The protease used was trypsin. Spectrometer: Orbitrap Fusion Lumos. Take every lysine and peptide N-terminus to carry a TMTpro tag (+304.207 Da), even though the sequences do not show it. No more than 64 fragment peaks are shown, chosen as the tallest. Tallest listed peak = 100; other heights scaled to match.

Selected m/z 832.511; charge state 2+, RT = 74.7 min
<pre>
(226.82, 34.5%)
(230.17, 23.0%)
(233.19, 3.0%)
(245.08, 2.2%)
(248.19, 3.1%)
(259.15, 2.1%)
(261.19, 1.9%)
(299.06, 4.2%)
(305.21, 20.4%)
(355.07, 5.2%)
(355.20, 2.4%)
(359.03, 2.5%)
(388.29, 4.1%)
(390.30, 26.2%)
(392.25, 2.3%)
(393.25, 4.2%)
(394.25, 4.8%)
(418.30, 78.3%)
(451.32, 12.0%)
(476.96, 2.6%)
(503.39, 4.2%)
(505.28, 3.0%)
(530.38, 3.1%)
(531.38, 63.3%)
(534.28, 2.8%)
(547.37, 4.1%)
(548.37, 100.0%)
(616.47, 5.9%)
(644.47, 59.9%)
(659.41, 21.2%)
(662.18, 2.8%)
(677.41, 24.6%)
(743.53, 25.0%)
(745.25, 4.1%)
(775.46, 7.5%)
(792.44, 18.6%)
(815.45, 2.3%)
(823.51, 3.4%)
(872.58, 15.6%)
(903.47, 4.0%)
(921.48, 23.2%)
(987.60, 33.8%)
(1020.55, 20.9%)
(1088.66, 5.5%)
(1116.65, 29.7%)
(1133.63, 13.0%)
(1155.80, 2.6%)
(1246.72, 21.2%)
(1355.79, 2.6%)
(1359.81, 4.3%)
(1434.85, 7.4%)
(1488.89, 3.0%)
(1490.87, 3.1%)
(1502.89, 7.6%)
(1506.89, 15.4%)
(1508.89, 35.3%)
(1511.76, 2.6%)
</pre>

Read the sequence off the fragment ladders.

In neutral form, the 2+ precursor at m/z 832.511 has a mass of 1663.007 Da.

From a start of water plus a proton (19.018), the y ions read from the C-terminal end:
y1 451.32: +432.30 = K(+304.21)
y2 548.37: +97.05 = P
y3 677.41: +129.04 = E
y4 792.44: +115.03 = D
y5 921.48: +129.04 = E
y6 1020.55: +99.07 = V
y7 1133.63: +113.08 = L/I
y8 1246.72: +113.09 = L/I
Last y ion to whole peptide (MH+): 417.29 = L/I with the terminal +304.21

b series, N-terminal residue first, counted from a proton (1.007):
b1 418.30: +417.29 = L/I with the terminal +304.21
b2 531.38: +113.08 = L/I
b3 644.47: +113.09 = L/I
b4 743.53: +99.06 = V
b5 872.58: +129.05 = E
b6 987.60: +115.02 = D
b7 1116.65: +129.05 = E
Step from the last b ion to MH+ less water: 529.35 = perhaps K(+304.21) + P (order unknown)

The assignment is ILIVEDEPK, and calculation gives its mass as 1663.005 Da. Note that the steps do not separate L from I.

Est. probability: 99%
Fragment ions:
245.08	int(ED)
305.21	cleaved tag
390.30	a1
418.30	b1
451.32	y1
503.39	a2
531.38	b2
548.37	y2
616.47	a3
644.47	b3
659.41	y3-H2O
677.41	y3
743.53	b4
792.44	y4
823.51	parent-H2O^2
872.58	b5
903.47	y5-H2O
921.48	y5
987.60	b6
1020.55	y6
1088.66	a7
1116.65	b7
1133.63	y7
1246.72	y8